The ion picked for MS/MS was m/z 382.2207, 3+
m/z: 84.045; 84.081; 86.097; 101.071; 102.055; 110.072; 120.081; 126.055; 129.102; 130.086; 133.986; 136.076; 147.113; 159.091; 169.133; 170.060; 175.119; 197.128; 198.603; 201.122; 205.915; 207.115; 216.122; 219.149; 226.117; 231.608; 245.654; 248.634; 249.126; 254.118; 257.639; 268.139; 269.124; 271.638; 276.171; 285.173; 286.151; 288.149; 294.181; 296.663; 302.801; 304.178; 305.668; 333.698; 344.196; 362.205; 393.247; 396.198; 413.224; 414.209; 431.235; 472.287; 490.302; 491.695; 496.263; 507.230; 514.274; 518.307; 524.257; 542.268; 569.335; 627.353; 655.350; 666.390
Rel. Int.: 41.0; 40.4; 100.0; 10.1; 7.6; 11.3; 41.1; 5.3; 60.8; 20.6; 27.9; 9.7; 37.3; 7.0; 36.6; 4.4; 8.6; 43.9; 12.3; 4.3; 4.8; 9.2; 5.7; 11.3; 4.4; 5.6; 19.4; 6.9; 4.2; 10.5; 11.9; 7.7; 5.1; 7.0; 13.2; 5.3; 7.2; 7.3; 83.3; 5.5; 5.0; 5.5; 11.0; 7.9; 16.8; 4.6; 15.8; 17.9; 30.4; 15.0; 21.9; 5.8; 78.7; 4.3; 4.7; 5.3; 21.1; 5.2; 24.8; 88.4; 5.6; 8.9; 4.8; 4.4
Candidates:
1. ERQQLPVFK [high]
Intensity explained: 75%
Residues whose order the peaks leave open: E1-R2
Interpreted peaks:
86.10 Imm-L/I
542.27 b4
294.18 y2
490.30 y4
129.10 y1-H2O
197.13 y3++
120.08 Imm-F
84.05 Imm-E-H2O
84.08 Imm-K-NH3
147.11 y1
413.22 internal RQQ
524.26 b4-H2O
514.27 a4
130.09 y1-NH3
245.65 y4++
396.20 b3-H2O
344.20 internal PVF
393.25 y3
414.21 b3
276.17 y2-H2O
198.60 b3-H2O++
101.07 Imm-Q
627.35 a5
268.14 b2-H2O
102.06 a1
286.15 b2
271.64 b4++
269.12 b2-NH3
655.35 b5

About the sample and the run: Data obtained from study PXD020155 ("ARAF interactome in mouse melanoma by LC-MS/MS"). Derived from Mus musculus. Recorded for this sample: strain: NRAS-mutated mouse melanoma cells; material: cultured melanoma cells; medium: HAM F-12 with 10% fetal bovine serum; extract: anti-ARAF immunoprecipitation, on-bead tryptic digest. Protein cleavage by trypsin. Which instrument and fragmentation? Q Exactive HF-X and HCD.